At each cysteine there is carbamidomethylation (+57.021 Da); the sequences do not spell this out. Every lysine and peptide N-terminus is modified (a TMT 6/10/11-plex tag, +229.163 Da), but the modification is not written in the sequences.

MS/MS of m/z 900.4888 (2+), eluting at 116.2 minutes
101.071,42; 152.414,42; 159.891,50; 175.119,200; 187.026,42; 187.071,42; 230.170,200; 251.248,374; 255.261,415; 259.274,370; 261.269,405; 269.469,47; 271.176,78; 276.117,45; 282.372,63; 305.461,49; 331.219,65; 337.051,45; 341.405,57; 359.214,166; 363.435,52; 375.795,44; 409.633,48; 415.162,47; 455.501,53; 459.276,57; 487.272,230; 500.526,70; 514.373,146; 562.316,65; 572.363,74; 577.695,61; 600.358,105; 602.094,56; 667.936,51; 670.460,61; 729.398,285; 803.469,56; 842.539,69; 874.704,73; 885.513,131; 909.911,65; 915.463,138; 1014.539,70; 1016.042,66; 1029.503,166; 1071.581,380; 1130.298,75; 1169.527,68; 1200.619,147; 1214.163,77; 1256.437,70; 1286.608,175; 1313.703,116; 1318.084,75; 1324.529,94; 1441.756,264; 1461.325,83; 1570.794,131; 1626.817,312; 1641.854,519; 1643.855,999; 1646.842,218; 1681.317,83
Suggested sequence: EQLEGENQELIIR
Est. probability: 0.99
Formula: C74[13C]4H131N20[15N]O27 | Matched intensity: 35% | Precursor neutral mass: 1798.963 Da | Order not shown by the fragments: G5-E6, Q8-E9
What each peak is: Imm-Q at 101.07, y1 at 175.12, tag ion at 230.17, y2-NH3 at 271.18, a1 at 331.22, b1 at 359.21, a2 at 459.28, b2 at 487.27, y4 at 514.37, a3 at 572.36, b3 at 600.36, b4 at 729.40, y7 at 885.51, b6 at 915.46, b7 at 1029.50, y9 at 1071.58, y10 at 1200.62, b9 at 1286.61, y11 at 1313.70, y12 at 1441.76

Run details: The sample was obtained from Mytilus galloprovincialis. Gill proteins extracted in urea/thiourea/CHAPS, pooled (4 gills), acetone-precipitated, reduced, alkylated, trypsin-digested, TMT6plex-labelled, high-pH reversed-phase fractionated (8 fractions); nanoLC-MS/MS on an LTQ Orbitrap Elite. The digesting enzyme was trypsin. Instrument = LTQ Orbitrap Elite.